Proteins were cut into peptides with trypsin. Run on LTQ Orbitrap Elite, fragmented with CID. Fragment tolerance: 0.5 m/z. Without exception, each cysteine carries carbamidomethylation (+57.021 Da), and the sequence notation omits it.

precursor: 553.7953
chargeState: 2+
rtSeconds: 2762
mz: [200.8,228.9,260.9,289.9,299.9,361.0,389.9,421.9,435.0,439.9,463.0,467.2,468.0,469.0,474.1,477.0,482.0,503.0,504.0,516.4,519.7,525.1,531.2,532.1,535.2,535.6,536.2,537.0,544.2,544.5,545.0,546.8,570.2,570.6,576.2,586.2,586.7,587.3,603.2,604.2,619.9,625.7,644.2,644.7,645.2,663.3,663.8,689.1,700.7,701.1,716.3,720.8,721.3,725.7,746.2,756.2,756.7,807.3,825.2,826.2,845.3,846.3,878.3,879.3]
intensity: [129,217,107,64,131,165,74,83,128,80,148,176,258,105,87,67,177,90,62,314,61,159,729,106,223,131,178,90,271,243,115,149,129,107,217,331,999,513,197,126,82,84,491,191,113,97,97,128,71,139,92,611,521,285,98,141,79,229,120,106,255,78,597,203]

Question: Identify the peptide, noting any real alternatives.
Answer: VEAYIGIADR, secure

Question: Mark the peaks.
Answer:
228.9 → b2
289.9 → y2
299.9 → b3
361.0 → y3
435.0 → a4
439.9 → y8++
463.0 → b4
474.1 → y4
531.2 → y5
532.1 → y5 M+1
576.2 → b5
644.2 → y6
746.2 → b7
807.3 → y7
878.3 → y8
879.3 → y8 M+1

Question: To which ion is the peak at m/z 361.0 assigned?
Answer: The peak at m/z 361.0 is the ion y3, which here means the last 3 residues (ADR), charge 1+.

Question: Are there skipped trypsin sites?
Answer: Zero missed sites.

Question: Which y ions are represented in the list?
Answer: y2, y3, y4, y5, y6, y7 and y8.

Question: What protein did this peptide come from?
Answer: N-(5'-phosphoribosyl)anthranilate isomerase (trpF, B5ZV69, Rhizobium leguminosarum), residues 118 to 127 (shared; other genes: 1).